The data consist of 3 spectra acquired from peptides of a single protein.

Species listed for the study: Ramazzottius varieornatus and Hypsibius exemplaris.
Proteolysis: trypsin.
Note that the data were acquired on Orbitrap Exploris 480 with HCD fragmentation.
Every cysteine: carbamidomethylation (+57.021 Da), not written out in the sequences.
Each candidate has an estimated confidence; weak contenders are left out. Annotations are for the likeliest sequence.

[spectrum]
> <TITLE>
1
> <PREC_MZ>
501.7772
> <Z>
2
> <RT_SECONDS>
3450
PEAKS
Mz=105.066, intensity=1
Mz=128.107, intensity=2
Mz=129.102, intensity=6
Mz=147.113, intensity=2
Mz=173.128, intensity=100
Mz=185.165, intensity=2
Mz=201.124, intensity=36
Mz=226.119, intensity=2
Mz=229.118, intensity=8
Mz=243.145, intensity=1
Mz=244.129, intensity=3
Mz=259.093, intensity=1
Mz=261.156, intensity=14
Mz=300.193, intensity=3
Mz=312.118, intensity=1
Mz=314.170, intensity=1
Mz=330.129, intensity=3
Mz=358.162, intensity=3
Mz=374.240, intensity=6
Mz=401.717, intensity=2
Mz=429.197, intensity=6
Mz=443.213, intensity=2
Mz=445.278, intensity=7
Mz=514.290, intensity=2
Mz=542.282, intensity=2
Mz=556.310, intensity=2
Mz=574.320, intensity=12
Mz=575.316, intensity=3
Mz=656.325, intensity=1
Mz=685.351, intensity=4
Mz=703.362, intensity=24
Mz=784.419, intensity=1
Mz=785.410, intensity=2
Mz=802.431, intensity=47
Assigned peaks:
mz,ion
129.102,y1-H2O
147.113,y1
173.128,a2
201.124,b2
229.118,internal VE
243.145,y2-H2O
244.129,y2-NH3
259.093,internal EE
261.156,y2
300.193,b3
312.118,internal EEA-H2O
314.170,internal EAL
330.129,internal EEA
358.162,internal VEE
374.240,y3
401.717,y7²⁺
429.197,internal VEEA
443.213,internal EEAL
445.278,y4
556.310,y5-H2O
574.320,y5
685.351,y6-H2O
703.362,y6
784.419,y7-H2O
785.410,y7-NH3
802.431,y7
Sequence: SIVEEALNK (confidence 0.99)

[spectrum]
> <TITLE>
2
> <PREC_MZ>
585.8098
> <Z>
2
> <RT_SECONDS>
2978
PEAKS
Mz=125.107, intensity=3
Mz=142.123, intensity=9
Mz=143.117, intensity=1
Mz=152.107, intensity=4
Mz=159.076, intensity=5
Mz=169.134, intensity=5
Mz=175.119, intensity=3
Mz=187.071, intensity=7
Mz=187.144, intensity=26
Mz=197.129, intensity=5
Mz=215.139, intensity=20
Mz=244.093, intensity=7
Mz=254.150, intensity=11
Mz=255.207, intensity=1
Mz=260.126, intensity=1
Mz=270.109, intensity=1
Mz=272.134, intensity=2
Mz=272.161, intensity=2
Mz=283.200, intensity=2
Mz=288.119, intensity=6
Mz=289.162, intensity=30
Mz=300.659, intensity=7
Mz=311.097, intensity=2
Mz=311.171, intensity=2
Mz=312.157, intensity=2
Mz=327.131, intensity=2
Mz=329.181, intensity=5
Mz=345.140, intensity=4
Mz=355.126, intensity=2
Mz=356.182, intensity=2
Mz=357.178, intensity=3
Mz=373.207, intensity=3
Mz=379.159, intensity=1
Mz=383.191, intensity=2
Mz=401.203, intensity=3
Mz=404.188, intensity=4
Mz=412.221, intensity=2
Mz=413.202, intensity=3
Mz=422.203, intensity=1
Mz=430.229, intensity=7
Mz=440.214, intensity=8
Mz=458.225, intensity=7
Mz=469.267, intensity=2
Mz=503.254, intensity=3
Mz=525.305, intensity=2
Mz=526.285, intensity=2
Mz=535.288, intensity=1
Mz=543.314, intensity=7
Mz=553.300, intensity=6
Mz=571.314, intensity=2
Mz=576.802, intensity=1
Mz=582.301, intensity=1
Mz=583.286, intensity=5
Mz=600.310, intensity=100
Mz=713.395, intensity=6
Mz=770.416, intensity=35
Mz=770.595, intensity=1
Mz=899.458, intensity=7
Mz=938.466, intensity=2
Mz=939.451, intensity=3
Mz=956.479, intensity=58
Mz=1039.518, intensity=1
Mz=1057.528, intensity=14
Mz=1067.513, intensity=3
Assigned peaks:
mz,ion
159.076,internal TG
175.119,y1
187.071,internal GE
187.144,a2
197.129,b2-H2O
215.139,b2
244.093,internal GEG
254.150,b3-H2O
270.109,internal TGE-H2O
272.134,y2-NH3
272.161,b3
288.119,internal TGE
289.162,y2
300.659,y5²⁺
312.157,internal PVD
345.140,internal TGEG
357.178,internal GEGL
373.207,a4
383.191,b4-H2O
401.203,b4
404.188,y3
430.229,a5
440.214,b5-H2O
458.225,b5
503.254,y4
543.314,a6
553.300,b6-H2O
571.314,b6
576.802,precursor-H2O²⁺
582.301,y5-H2O
583.286,y5-NH3
600.310,y5
713.395,y6
770.416,y7
899.458,y8
938.466,y9-H2O
939.451,y9-NH3
956.479,y9
1039.518,y10-H2O
1057.528,y10
Sequence: LTGEGLPVDNR (confidence 0.99)

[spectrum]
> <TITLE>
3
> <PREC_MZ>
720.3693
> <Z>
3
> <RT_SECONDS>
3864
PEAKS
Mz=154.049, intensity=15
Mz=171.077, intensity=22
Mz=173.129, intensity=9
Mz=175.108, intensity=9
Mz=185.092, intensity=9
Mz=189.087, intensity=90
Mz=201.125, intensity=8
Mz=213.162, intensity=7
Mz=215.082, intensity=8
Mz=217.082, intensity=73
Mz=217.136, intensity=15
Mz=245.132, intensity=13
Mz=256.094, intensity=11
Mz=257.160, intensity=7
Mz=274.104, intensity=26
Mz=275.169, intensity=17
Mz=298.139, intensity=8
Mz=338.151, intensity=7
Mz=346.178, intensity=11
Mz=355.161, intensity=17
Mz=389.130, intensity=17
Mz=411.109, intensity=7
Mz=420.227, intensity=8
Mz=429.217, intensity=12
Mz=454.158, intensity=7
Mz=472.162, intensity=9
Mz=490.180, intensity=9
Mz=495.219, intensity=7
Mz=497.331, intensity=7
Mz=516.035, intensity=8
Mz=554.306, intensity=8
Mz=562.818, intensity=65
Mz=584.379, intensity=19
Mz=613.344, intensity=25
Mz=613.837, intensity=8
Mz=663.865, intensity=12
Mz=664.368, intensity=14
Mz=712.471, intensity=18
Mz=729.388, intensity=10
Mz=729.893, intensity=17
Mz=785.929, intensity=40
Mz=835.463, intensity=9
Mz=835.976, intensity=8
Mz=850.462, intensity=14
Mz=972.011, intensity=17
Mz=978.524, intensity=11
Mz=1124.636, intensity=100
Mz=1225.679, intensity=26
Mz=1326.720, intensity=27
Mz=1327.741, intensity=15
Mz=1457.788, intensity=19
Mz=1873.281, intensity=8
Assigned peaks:
mz,ion
173.129,internal TV-CO
189.087,a2
201.125,internal TV
213.162,internal VL
217.082,b2
217.136,internal LM-CO
245.132,internal LM
256.094,b3-H2O
257.160,y2-H2O
274.104,b3
275.169,y2
298.139,internal PEA
346.178,internal LMT
389.130,b4
472.162,b5-H2O
490.180,b5
554.306,y10-NH3²⁺
562.818,y10²⁺
584.379,y5
613.344,y11²⁺
663.865,y12²⁺
664.368,y12²⁺ 13C
712.471,y6
729.388,y13²⁺
729.893,y13²⁺ 13C
785.929,y14²⁺
835.463,y15²⁺
972.011,y18²⁺
1124.636,y10
1225.679,y11
1326.720,y12
Sequence: SEGDTVLMTTPEADKPIVQK (confidence 0.99)

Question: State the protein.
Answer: Vitellogenin (RvY_01073-1, A0A1D1UL42, Ramazzottius varieornatus).